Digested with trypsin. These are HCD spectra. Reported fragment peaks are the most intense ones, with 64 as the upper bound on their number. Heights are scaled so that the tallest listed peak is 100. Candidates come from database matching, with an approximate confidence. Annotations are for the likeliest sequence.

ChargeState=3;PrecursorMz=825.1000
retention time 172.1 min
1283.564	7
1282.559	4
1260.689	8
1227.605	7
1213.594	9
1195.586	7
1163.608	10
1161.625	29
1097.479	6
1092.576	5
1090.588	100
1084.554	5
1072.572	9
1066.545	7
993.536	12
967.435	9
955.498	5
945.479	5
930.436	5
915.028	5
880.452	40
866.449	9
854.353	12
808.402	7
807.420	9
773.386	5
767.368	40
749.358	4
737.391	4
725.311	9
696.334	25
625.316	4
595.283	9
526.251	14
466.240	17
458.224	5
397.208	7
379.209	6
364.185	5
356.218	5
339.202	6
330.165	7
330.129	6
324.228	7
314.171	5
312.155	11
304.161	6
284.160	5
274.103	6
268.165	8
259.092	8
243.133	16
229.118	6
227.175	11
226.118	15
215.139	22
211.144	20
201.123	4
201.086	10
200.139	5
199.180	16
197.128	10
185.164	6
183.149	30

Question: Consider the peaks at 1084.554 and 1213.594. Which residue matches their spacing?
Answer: The match is glutamate (E): gap 129.040, residue mass 129.043.

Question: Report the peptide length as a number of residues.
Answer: The peptide is 24 residues long.

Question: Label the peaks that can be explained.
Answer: 379.209 is y(3), 466.240 is y(4), 595.283 is y(5), 696.334 is y(6), 767.368 is y(7), 880.452 is y(8), 993.536 is y(9), 1090.588 is y(10), 1161.625 is y(11), 1260.689 is y(12), 1072.572 is y(21)++, 243.133 is b(2), 330.165 is b(3), 1084.554 is b(11), 1213.594 is b(12), 749.358 is y(7)-H2O, 312.155 is b(3)-H2O, 1066.545 is b(11)-H2O, 1195.586 is b(12)-H2O, 215.139 is a(2), 183.149 is int PL-CO, 197.128 is int PV, 199.180 is int LL-CO, 201.086 is int AE, 201.123 is int SL, 211.144 is int PL, 227.175 is int LL, 229.118 is int EV, 259.092 is int EE, 268.165 is int PVA, 284.160 is int SPV, 324.228 is int PLL, 330.129 is int AEE, 397.208 is int PVAE, 526.251 is int PVAEE, 625.316 is int PVAEEV

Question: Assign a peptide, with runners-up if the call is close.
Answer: LESLTGSPVAEEVAPLLATESFGR
Reliability: 0.99
Competing matches: nothing close

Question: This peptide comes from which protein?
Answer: Bifunctional ligase/repressor BirA (birA, Q8KGB5), residues 59 to 82.

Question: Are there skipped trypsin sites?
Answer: No site was missed.

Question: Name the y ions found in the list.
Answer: y3, y4, y5, y6, y7, y8, y9, y10, y11, y12 and y21.

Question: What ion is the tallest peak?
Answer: The peak at m/z 1090.588 comes from y(10), that is, the last 10 residues (PLLATESFGR), charge 1+.